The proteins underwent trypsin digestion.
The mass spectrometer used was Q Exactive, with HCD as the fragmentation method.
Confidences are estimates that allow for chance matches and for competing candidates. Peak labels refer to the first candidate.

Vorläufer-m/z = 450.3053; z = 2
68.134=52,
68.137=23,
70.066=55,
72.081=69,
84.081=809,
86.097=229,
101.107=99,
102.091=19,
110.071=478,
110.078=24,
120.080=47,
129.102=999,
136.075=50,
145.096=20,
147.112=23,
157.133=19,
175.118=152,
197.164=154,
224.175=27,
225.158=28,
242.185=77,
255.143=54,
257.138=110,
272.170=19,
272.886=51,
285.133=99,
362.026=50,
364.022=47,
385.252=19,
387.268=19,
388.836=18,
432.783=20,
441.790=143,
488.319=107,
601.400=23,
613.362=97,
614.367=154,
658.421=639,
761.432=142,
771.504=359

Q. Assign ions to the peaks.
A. y1 = 175.118, y3 = 387.268, y4 = 488.319, y5 = 601.400, y6 = 658.421, y7 = 771.504, b2 = 242.185, b2-H2O = 224.175, b2-NH3 = 225.158, a1 = 101.107, precursor-NH3^2+ = 441.790, imm(V) = 72.081, imm(K-NH3) = 84.081, imm(L/I) = 86.097

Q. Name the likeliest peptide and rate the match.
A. KLGLTVIR
Confidence: 0.99

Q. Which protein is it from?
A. LSM complex subunit LSM7 (LSM7, P53905), residues 88 to 95.